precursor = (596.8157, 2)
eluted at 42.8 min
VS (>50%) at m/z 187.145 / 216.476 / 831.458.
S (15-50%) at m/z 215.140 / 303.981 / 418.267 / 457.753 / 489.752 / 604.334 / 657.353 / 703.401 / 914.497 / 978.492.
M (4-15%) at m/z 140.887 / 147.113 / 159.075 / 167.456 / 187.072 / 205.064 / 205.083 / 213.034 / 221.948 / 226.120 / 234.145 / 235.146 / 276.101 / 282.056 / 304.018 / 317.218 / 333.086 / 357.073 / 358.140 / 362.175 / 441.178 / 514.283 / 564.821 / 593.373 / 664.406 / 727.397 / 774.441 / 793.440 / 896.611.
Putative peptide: TIM(+15.99)GAVGEAISK
Certainty: confident
Modifications: oxidation on M3
Elemental formula: C50H89N13O18S
Intensity explained: 64%
Bond coverage: 8 of 11
Neutral mass: 1191.617 Da
Marked peaks:
  147.113 y1
  159.075 int(GE-CO)
  187.072 int(GE)
  187.145 a2
  205.064 int(M(+15.99)G)
  215.140 b2
  234.145 y2
  276.101 int(M(+15.99)GA)
  362.175 b3
  418.267 y4
  457.753 y10-CH4SO++
  489.752 y10++
  564.821 precursor-CH4SO++
  604.334 y6
  703.401 y7
  774.441 y8
  831.458 y9
  914.497 y10-CH4SO
  978.492 y10

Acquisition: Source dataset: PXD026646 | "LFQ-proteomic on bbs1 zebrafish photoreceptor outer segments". This one is from Danio rerio. Sample conditions: material: photoreceptor outer segments (retina); genotype: bbs1 knockout; time: adult, 5 months; extract: sucrose gradient enriched outer segments. The proteins underwent trypsin digestion. Peptides were fragmented with HCD and the spectra were recorded on Q Exactive HF.